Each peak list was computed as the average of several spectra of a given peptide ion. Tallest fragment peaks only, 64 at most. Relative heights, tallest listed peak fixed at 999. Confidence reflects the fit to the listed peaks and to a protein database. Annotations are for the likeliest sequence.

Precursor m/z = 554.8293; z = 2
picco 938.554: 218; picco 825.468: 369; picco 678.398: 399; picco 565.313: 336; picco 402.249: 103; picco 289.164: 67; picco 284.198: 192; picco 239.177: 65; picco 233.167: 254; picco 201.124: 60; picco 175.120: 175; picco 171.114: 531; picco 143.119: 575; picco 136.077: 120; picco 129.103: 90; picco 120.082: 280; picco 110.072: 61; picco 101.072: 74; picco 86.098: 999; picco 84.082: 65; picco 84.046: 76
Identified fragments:
y1	175.120
y2	289.164
y3	402.249
y4	565.313
y5	678.398
y6	825.468
y7	938.554
b2	171.114
b3	284.198
a2	143.119
imm L/I	86.098
imm F	120.082
imm Y	136.077
Best match: AVLFLYLNR
Probability correct: 99%
Monoisotopic mass: 1107.6441 Da
Explained intensity: 85%
Cleavages seen: 7 of 8
Organism: Escherichia coli
Residues the ladder does not order: A1-V2

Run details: Sampled organism(s): Escherichia coli. Fragmentation = HCD.